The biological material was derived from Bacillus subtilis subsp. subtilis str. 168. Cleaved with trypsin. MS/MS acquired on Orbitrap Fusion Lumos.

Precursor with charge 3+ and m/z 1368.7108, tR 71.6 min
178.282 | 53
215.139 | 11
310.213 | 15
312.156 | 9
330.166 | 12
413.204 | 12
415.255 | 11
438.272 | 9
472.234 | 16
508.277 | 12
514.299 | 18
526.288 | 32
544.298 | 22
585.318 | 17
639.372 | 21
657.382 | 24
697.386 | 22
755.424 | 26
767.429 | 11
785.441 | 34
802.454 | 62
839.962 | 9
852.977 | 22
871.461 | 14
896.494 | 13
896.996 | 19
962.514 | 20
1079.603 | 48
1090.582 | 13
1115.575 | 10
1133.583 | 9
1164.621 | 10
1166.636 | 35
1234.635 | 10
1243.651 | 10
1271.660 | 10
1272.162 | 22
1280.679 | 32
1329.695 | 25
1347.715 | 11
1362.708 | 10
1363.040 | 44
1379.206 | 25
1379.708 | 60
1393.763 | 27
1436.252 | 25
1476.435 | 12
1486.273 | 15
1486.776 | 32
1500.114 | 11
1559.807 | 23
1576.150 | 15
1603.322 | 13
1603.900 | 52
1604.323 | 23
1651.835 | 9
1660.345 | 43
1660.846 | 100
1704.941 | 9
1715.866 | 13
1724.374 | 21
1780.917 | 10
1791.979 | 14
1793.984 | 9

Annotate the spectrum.
b2 215.139, b3-H2O 310.213, internal-LSE-H2O 312.156, internal-LSE 330.166, b4 415.255, internal-PILN 438.272, y4 472.234, b5-H2O 526.288, b5 544.298, y5 585.318, b6-H2O 639.372, b6 657.382, y13++ 697.386, y7 755.424, b7-H2O 767.429, b7 785.441, y15++ 802.454, y16++ 852.977, y17++ 896.494, y17++ 13C 896.996, y10 1079.603, y21++ 1090.582, b11-H2O 1115.575, b11 1133.583, y11 1166.636, b12 1234.635, y25++ 1271.660, y25++ 13C 1272.162, y12 1280.679, b13-H2O 1329.695, b13 1347.715, parent-H2O+++ 1362.708, parent-NH3+++ 1363.040, y27++ 1379.206, y27++ 13C 1379.708, y13 1393.763, y29++ 1486.273, y29++ 13C 1486.776, y30++ 1559.807, y31++ 1603.322, y15 1603.900, y33-NH3++ 1651.835, y33++ 1660.345, y33++ 13C 1660.846, y16 1704.941, y34-NH3++ 1715.866, y34++ 1724.374, y35++ 1780.917, y17 1791.979

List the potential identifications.
LTLSELQGGSFTITNGGTFGSLMSTPILNSPQVGILGMHK [secure]

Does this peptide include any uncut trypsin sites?
None present.

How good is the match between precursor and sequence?
Error in ppm: +0.8 (calculated m/z 1368.7097).

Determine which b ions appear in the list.
b2, b4, b5, b6, b7, b11, b12 and b13.

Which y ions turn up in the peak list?
y4, y5, y7, y10, y11, y12, y13, y15, y16, y17, y21, y25, y27, y29, y30, y31, y33, y34 and y35.